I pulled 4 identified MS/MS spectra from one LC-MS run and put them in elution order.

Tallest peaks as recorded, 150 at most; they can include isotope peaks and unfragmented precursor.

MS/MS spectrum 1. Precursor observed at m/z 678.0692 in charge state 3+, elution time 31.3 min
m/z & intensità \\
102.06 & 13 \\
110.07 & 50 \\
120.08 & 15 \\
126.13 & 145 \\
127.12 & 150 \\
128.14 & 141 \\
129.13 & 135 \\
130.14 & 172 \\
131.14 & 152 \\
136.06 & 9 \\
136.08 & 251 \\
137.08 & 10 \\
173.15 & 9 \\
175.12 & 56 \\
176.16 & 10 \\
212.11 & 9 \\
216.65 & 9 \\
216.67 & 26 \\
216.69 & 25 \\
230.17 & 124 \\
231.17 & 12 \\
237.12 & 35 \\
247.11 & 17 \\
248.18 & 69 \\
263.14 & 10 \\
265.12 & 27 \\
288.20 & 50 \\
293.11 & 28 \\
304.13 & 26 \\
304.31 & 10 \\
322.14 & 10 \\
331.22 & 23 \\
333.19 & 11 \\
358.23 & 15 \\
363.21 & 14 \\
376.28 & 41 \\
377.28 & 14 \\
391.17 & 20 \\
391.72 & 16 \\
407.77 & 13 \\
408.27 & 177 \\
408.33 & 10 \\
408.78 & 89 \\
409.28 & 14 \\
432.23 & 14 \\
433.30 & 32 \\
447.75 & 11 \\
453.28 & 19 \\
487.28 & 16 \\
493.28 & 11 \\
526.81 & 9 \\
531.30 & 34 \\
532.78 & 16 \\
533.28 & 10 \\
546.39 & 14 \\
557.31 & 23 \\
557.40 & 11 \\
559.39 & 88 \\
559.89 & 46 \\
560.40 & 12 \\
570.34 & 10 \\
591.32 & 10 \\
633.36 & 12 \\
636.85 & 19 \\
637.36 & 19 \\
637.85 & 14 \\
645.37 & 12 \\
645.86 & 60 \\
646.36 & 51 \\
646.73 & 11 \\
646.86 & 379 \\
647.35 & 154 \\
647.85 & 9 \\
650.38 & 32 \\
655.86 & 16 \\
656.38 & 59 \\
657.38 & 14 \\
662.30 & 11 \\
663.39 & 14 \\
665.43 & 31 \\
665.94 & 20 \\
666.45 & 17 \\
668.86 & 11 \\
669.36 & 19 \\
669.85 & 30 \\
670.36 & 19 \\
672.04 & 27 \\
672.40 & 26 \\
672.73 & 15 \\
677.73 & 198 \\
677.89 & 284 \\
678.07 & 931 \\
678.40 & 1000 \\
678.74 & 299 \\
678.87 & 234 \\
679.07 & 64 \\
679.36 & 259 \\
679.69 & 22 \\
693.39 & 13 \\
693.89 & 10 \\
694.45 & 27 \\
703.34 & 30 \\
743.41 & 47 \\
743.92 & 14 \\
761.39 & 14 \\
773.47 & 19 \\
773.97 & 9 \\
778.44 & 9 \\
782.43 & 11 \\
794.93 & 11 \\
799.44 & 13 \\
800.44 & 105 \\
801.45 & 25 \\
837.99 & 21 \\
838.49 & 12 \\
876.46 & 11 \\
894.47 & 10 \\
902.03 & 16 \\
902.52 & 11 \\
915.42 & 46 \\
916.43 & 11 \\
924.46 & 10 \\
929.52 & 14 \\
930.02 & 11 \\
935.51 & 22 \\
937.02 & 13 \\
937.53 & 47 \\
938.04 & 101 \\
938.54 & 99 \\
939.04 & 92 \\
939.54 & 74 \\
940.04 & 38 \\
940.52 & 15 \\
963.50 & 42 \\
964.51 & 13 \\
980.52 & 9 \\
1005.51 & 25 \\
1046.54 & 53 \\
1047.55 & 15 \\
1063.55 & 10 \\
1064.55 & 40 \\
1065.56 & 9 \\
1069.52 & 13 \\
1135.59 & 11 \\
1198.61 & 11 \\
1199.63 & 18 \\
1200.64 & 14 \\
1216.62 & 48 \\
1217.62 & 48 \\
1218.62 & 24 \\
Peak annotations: 678.40 = parent+++ isotope, 678.07 = parent+++, 678.74 = parent+++ 2nd isotope, 130.14 = tag reporter, 131.14 = tag reporter, 127.12 = tag reporter, 126.13 = tag reporter, 128.14 = tag reporter, 129.13 = tag reporter, 230.17 = cleaved tag, 800.44 = b_10++, 559.39 = y_6++, 559.89 = y_6++ isotope, 915.42 = b_6, 376.28 = y_1, 433.30 = y_2, 665.43 = y_8++, 703.34 = b_4, 672.40 = parent-NH3+++, 837.99 = y_11++, 665.94 = y_8++ isotope, 636.85 = b_7++, 637.36 = b_7++ isotope, 773.47 = y_10++, 487.28 = b_2, 358.23 = b_1, 672.73 = parent-NH3+++ isotope, 637.85 = b_7++ 2nd isotope, 377.28 = y_1 isotope, 546.39 = y_3, 693.39 = b_8++, 102.06 = immonium E, 231.17 = cleaved tag isotope, 838.49 = y_11++ isotope, 693.89 = b_8++ isotope, 773.97 = y_10++ isotope
Proposed peptide: (tmt)-QESEPDK(tmt)LTIGK(tmt)
Reliability: near certain, 99%
Cleavages seen: 9 of 11

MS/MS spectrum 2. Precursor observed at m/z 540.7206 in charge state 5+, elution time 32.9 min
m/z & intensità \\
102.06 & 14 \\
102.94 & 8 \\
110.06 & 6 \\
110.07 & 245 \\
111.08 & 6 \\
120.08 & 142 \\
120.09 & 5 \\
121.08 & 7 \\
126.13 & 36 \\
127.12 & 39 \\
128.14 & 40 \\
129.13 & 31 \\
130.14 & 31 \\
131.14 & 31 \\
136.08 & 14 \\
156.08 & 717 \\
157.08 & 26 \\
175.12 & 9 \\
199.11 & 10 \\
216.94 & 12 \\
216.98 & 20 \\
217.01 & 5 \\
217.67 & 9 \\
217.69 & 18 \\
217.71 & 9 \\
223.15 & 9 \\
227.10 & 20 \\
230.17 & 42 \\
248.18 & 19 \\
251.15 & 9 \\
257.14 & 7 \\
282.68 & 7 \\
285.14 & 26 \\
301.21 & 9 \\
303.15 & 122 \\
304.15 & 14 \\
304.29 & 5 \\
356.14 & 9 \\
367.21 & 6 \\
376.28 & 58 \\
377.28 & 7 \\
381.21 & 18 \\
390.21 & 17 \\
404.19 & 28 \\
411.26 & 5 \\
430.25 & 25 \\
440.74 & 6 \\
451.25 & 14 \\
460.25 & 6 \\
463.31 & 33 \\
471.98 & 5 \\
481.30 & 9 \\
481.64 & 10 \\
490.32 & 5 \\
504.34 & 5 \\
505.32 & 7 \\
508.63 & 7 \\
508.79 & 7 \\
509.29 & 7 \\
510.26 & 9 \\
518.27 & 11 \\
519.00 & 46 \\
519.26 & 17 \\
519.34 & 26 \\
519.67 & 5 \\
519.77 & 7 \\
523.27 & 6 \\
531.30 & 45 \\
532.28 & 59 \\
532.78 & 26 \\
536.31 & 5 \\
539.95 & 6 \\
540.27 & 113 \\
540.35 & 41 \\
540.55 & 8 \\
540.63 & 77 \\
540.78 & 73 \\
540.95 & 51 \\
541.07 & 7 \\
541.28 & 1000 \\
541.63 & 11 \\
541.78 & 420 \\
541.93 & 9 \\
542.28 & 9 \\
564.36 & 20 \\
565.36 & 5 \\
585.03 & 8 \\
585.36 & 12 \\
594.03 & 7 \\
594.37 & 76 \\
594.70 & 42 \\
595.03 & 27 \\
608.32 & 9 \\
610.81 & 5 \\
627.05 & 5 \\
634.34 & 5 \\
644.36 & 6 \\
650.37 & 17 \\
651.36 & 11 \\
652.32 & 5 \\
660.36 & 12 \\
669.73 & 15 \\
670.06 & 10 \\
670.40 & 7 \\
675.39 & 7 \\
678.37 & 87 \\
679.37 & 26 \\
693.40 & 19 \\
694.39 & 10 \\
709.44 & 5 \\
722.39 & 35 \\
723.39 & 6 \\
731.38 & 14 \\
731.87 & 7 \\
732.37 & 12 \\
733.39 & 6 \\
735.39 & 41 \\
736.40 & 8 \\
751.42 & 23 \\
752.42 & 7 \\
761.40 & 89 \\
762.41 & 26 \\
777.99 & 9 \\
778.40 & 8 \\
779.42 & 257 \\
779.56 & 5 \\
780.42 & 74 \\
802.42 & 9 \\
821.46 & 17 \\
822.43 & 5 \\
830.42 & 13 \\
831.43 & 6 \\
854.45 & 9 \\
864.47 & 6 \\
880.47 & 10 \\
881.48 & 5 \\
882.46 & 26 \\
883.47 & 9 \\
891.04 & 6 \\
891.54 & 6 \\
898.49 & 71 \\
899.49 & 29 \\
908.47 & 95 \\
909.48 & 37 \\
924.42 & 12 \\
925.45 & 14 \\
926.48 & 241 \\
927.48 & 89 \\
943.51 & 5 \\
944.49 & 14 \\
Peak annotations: 594.37 = b_10+++, 376.28 = y_1, 519.00 = b_8+++, 594.70 = b_10+++ isotope, 230.17 = cleaved tag, 128.14 = tag reporter, 127.12 = tag reporter, 126.13 = tag reporter, 463.31 = y_2, 131.14 = tag reporter, 129.13 = tag reporter, 130.14 = tag reporter, 595.03 = b_10+++ 2nd isotope, 564.36 = y_3, 693.40 = y_4, 669.73 = b_12+++, 451.25 = y_6-H2O++, 102.06 = immonium E, 481.64 = b_7+++ isotope, 670.06 = b_12+++ isotope, 481.30 = b_7+++, 777.99 = b_8++, 223.15 = y_2-H2O++, 377.28 = y_1 isotope, 670.40 = b_12+++ 2nd isotope, 675.39 = y_4-H2O, 282.68 = y_3++, 891.54 = b_10++ isotope, 891.04 = b_10++, 460.25 = y_6++, 565.36 = y_3 isotope, 411.26 = b_5+++
Proposed peptide: (tmt)-DK(tmt)DGK(tmt)PLLPEPEETSK(tmt)
Reliability: very likely, 90%
Cleavages seen: 8 of 15

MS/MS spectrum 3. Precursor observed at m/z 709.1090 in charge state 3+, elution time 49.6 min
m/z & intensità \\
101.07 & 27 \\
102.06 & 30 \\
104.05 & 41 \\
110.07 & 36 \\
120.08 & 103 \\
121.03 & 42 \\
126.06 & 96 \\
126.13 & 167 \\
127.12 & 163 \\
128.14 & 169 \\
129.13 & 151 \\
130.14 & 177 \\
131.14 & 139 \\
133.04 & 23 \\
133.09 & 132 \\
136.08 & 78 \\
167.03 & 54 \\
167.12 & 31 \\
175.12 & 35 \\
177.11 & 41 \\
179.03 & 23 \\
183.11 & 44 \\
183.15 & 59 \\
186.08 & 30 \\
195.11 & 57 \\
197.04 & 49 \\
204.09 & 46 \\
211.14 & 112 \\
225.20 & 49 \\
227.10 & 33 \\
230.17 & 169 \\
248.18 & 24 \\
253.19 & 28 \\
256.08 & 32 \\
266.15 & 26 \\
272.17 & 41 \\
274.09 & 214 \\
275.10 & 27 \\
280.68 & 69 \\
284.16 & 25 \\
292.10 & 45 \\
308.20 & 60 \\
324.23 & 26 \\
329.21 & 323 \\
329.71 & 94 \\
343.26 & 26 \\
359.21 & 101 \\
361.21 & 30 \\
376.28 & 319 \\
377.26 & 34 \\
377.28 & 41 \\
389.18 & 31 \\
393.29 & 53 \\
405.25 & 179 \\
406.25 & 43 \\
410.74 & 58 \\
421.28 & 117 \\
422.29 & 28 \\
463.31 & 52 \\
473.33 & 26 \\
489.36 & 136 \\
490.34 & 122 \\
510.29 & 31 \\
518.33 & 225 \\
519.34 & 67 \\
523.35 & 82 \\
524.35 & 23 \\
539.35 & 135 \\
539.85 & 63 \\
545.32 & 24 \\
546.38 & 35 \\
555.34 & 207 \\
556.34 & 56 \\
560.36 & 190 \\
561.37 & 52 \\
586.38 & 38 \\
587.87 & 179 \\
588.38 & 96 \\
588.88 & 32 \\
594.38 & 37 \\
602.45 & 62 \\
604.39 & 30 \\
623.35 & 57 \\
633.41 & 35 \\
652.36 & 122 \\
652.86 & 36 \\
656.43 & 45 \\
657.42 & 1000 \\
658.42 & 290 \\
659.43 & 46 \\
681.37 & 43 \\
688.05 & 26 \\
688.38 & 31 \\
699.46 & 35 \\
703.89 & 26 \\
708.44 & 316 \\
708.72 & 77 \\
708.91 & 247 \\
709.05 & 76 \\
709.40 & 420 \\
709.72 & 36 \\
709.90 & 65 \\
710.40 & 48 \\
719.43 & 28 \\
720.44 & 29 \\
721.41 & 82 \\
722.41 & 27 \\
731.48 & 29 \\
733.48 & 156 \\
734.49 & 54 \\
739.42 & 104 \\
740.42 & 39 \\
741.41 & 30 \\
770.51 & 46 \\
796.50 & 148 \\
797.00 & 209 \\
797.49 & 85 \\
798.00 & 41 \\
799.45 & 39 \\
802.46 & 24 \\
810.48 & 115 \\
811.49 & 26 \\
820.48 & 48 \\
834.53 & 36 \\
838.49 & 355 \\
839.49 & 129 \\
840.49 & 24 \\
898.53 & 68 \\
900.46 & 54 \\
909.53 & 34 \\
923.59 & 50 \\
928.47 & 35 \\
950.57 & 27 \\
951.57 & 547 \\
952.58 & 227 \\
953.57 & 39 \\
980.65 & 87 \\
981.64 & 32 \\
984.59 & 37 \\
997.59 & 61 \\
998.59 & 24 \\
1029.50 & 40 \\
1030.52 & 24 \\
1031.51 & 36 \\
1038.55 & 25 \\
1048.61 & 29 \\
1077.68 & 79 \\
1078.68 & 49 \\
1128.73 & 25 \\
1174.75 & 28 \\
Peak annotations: 657.42 = y_4, 951.57 = b_7, 838.49 = b_6, 329.21 = y_4++, 376.28 = y_1, 658.42 = y_4 isotope, 952.58 = b_7 isotope, 518.33 = internal PPPLI, 555.34 = b_3, 560.36 = y_3, 587.87 = y_9++, 405.25 = internal LPPP, 130.14 = tag reporter, 230.17 = cleaved tag, 128.14 = tag reporter, 126.13 = tag reporter, 127.12 = tag reporter, 129.13 = tag reporter, 131.14 = tag reporter, 539.35 = y_8++, 839.49 = b_6 isotope, 421.28 = internal PPLI, 211.14 = internal LP, 739.42 = b_5, 359.21 = b_1, 588.38 = y_9++ isotope, 329.71 = y_4++ isotope, 721.41 = b_5-H2O, 1077.68 = y_8, 280.68 = y_3++, 519.34 = internal PPPLI isotope, 539.85 = y_8++ isotope, 308.20 = internal LPP, 183.15 = internal LP-CO, 195.11 = internal PP, 556.34 = b_3 isotope, 561.37 = y_3 isotope, 463.31 = y_2, 1078.68 = y_8 isotope, 820.48 = b_6-H2O, 659.43 = y_4 2nd isotope, 406.25 = internal LPPP isotope, 272.17 = y_3-NH3++, 377.28 = y_1 isotope, 953.57 = b_7 2nd isotope, 740.42 = b_5 isotope, 588.88 = y_9++ 2nd isotope, 167.12 = internal PP-CO, 102.06 = immonium E, 1174.75 = y_9, 422.29 = internal PPLI isotope, 722.41 = b_5-H2O isotope, 324.23 = internal PLI, 266.15 = internal VPS-H2O, 284.16 = internal VPS, 840.49 = b_6 2nd isotope
Proposed peptide: (tmt)-EPVPSVLPPPLIPPSK(tmt)
Reliability: near certain, 99%
Cleavages seen: 10 of 15

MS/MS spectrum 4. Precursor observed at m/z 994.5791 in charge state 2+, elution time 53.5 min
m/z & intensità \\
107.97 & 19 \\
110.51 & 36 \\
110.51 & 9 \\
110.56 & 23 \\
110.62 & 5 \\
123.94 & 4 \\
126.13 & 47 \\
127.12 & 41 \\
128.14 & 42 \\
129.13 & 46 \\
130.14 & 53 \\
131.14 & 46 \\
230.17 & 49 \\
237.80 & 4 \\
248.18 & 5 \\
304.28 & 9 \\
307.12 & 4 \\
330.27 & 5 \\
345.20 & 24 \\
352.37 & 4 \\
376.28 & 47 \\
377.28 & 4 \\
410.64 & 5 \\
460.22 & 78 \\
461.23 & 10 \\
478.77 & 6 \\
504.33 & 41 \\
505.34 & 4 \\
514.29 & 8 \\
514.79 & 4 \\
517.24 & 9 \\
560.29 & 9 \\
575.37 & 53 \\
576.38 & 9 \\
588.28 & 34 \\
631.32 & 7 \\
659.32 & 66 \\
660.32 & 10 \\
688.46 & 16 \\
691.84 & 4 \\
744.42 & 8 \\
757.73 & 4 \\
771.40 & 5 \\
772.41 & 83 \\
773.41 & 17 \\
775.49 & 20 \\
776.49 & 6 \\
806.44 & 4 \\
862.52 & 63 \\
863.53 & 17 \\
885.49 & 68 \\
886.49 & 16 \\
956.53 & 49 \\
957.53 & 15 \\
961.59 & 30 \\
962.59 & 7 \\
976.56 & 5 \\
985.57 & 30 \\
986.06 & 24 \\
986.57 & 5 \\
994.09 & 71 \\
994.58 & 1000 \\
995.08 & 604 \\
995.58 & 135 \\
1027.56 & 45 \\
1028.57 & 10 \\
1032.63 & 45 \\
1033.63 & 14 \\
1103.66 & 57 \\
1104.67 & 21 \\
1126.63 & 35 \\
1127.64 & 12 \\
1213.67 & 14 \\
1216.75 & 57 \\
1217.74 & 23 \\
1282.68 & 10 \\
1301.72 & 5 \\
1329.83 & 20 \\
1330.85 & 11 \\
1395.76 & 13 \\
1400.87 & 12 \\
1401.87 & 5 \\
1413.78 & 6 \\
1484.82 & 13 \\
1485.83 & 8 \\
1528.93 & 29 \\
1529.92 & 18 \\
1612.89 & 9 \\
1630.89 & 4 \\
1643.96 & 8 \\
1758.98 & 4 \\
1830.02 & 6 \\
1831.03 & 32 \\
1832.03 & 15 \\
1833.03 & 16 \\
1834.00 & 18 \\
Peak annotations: 994.58 = parent++, 995.08 = parent++ isotope, 995.58 = parent++ 2nd isotope, 772.41 = b_6, 460.22 = b_2, 885.49 = b_7, 659.32 = b_5, 862.52 = y_6, 1103.66 = y_9, 1216.75 = y_10, 575.37 = y_3, 130.14 = tag reporter, 956.53 = b_8, 230.17 = cleaved tag, 376.28 = y_1, 126.13 = tag reporter, 129.13 = tag reporter, 131.14 = tag reporter, 1032.63 = y_8, 1027.56 = b_9, 128.14 = tag reporter, 127.12 = tag reporter, 504.33 = y_2, 1126.63 = b_10, 588.28 = b_4, 961.59 = y_7, 985.57 = parent-H2O++, 1528.93 = y_14, 345.20 = b_1, 986.06 = parent-H2O++ isotope, 1217.74 = y_10 isotope, 1104.67 = y_9 isotope, 775.49 = y_5, 1329.83 = y_11, 1529.92 = y_14 isotope, 773.41 = b_6 isotope, 863.53 = y_6 isotope, 688.46 = y_4, 886.49 = b_7 isotope, 957.53 = b_8 isotope, 1033.63 = y_8 isotope, 1213.67 = b_11, 1484.82 = b_14, 1395.76 = b_13-H2O, 1400.87 = y_12, 1127.64 = b_10 isotope, 1330.85 = y_11 isotope, 660.32 = b_5 isotope, 461.23 = b_2 isotope, 1028.57 = b_9 isotope, 1282.68 = b_12-H2O, 517.24 = b_3, 560.29 = a_4, 1612.89 = b_15, 576.38 = y_3 isotope, 1643.96 = y_15, 631.32 = a_5, 962.59 = y_7 isotope, 1413.78 = b_13, 986.57 = parent-H2O++ 2nd isotope, 1401.87 = y_12 isotope, 505.34 = y_2 isotope, 377.28 = y_1 isotope
Proposed peptide: (tmt)-DDGAAILAAVSSIAQK(tmt)
Reliability: near certain, 99%
Cleavages seen: 15 of 15

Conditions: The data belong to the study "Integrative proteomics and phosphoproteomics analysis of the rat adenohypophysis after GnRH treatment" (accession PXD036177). Derived from Rattus norvegicus. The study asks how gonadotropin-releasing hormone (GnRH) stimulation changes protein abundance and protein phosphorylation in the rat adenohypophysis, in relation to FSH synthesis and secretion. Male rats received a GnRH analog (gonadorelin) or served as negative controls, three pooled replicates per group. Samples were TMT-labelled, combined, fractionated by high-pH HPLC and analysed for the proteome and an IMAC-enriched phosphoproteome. Sample details: material: adenohypophysis; multiplexed conditions: negative control and GnRH (gonadorelin) treated. Protease for the digest: trypsin. Mass spectrometer: Q Exactive HF. Fragmentation method: HCD.